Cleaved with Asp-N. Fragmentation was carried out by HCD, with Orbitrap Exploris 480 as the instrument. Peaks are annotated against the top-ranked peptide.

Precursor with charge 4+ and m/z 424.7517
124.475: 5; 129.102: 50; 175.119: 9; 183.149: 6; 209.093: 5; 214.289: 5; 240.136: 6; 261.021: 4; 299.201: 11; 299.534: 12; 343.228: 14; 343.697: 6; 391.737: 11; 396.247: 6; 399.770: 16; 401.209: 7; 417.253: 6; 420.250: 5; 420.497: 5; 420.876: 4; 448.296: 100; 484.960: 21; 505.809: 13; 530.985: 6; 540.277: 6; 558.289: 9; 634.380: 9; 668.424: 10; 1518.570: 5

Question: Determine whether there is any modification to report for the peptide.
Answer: No, nothing to report.

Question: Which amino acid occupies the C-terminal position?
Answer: The residue is arginine (R).

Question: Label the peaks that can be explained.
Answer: y1 175.119, y8+++ 299.201, y8+++ iso1 299.534, y6++ 343.228, b6++ 343.697, y7++ 399.770, b7++ 401.209, p-H2O++++ 420.250, p-NH3++++ 420.497, y8++ 448.296, y13+++ 484.960, y9++ 505.809, b5-H2O 540.277, b5 558.289, y11++ 634.380, y6-NH3 668.424

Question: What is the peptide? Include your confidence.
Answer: {"DKGKEKDPLAALRVR": "very high, 99%"}